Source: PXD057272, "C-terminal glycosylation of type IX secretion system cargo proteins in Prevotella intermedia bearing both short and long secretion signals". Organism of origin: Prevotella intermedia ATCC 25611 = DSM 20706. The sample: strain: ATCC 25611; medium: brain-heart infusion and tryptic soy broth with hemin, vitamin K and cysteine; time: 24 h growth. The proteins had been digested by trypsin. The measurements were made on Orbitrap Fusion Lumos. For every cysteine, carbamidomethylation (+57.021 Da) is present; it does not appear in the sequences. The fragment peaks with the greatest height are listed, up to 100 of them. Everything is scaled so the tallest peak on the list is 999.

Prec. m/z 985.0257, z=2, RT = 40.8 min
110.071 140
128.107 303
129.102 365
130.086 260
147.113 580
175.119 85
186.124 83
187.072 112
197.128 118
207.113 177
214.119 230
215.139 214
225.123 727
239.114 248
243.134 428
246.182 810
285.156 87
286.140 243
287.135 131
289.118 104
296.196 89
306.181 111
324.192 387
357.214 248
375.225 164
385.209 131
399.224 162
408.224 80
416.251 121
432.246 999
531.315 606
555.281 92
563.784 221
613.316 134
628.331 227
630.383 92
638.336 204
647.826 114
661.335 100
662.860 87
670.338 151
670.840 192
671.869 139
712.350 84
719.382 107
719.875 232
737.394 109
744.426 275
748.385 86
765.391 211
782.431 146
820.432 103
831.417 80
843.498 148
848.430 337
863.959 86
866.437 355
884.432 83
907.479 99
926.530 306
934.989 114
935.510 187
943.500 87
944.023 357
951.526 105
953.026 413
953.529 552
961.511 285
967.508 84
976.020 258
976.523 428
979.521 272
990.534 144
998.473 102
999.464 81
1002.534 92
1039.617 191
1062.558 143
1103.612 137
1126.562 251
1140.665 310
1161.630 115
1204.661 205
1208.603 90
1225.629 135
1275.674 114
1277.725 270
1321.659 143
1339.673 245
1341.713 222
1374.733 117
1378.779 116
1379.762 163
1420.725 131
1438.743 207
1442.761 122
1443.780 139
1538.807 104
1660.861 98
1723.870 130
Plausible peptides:
1. [Acetyl]-LSVGQTHTIM[Oxidation]VNVVGEVK - 0.80
Precursor neutral mass: 1968.037 Da
Ions assigned: 147.113 is y(1), 246.182 is y(2), 375.225 is y(3), 432.246 is y(4), 531.315 is y(5), 630.383 is y(6), 744.426 is y(7), 843.498 is y(8), 990.534 is y(9), 1103.612 is y(10), 1204.661 is y(11), 1341.713 is y(12), 1442.761 is y(13), 863.959 is y(16) 2+, 907.479 is y(17) 2+, 243.134 is b(2), 399.224 is b(4), 628.331 is b(6), 765.391 is b(7), 866.437 is b(8), 979.521 is b(9), 1126.562 is b(10), 563.784 is b(10) 2+, 1225.629 is b(11), 613.316 is b(11) 2+, 1339.673 is b(12), 670.338 is b(12) 2+, 1438.743 is b(13), 719.875 is b(13) 2+, 1723.870 is b(16), 129.102 is y(1)-H2O, 130.086 is y(1)-NH3, 357.214 is y(3)-H2O, 926.530 is y(9)-CH4SO, 1039.617 is y(10)-CH4SO, 1140.665 is y(11)-CH4SO, 1277.725 is y(12)-CH4SO, 1378.779 is y(13)-CH4SO, 225.123 is b(2)-H2O, 324.192 is b(3)-H2O, 848.430 is b(8)-H2O, 961.511 is b(9)-H2O, 1062.558 is b(10)-CH4SO, 1161.630 is b(11)-CH4SO, 1208.603 is b(11)-NH3, 1275.674 is b(12)-CH4SO, 1321.659 is b(12)-H2O, 661.335 is b(12)-H2O 2+, 1374.733 is b(13)-CH4SO, 1420.725 is b(13)-H2O, 128.107 is a(1), 215.139 is a(2), 737.394 is a(7), 951.526 is a(9), 953.026 is prec-CH4SO 2+, 976.020 is prec-H2O 2+, 186.124 is VN-CO internal, 187.072 is GE internal, 214.119 is VN internal, 239.114 is TH internal, 285.156 is VGQ internal, 286.140 is VGE internal, 287.135 is GQT internal, 385.209 is VVGE internal, 110.071 is imm. H, 670.840 is b(12) 2+ M+1, 953.529 is prec-CH4SO 2+ M+1, 976.523 is prec-H2O 2+ M+1